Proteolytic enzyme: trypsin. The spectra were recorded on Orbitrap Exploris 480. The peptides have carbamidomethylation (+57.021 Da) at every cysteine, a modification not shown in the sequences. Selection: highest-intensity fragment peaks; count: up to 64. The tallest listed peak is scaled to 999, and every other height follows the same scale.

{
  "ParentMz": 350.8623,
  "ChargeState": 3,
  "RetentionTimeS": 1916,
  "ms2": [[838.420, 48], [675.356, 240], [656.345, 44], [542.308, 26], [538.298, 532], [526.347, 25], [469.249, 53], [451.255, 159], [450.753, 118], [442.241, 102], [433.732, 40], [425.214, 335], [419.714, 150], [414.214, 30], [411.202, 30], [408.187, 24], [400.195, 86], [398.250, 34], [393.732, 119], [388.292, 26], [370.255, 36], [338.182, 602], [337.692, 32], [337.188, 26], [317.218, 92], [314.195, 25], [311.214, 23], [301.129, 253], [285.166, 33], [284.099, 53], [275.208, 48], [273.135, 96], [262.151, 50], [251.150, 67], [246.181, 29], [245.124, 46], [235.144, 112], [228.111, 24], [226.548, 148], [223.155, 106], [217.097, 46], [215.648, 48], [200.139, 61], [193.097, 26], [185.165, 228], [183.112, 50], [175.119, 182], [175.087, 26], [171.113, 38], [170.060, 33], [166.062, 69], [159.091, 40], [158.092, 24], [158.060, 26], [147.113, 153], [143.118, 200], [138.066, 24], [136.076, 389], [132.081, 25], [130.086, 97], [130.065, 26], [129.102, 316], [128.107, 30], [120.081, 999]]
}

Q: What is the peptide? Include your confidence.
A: LVYHIYSR
How sure: very strong
Competing matches: -

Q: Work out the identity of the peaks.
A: y1 = 175.119, y2 = 262.151, y3 = 425.214, y4 = 538.298, y5 = 675.356, y5 2+ = 338.182, y6 = 838.420, y6 2+ = 419.714, y7 2+ = 469.249, y1-NH3 = 158.092, y2-NH3 = 245.124, y3-NH3 = 408.187, y6-NH3 2+ = 411.202, a2 = 185.165, internal HI-CO = 223.155, internal HI = 251.150, internal YH-CO = 273.135, internal YH = 301.129, internal VYH = 400.195, internal YHI = 414.214, immonium Y = 136.076